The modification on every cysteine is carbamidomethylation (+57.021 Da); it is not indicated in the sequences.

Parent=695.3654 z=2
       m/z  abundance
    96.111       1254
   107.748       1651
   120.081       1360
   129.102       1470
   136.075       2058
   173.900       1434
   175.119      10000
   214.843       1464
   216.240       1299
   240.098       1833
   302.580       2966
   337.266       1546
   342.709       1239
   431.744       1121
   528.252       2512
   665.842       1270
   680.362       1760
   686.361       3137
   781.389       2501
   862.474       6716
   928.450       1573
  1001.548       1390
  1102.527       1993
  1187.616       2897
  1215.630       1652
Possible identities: {"[Acetyl]-SQNRPGVFSSLR": 0.90}
Modified residues: acetylation on the N-terminus
Molecular formula: C59H96N20O19
Source protein: Protein kinase domain-containing protein (ASPBRDRAFT_198794, A0A1L9UC55)
Organism: Aspergillus brasiliensis
Ions assigned:
120.081 → F immonium
175.119 → y1
240.098 → b2-H2O
431.744 → y8++
528.252 → b4
686.361 → precursor-H2O++
781.389 → b7
862.474 → y8
928.450 → b8
1001.548 → y9-NH3
1102.527 → b10
1187.616 → a11
1215.630 → b11

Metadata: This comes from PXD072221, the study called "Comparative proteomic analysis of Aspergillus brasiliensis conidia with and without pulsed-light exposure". Sampled organism(s): Aspergillus brasiliensis CBS 101740. Experimental condition: strain: CBS 101740; material: conidia; treatment: untreated control; dose: 0 J/cm2. Digestion protease: trypsin. The experiment used Q Exactive HF as its mass spectrometer.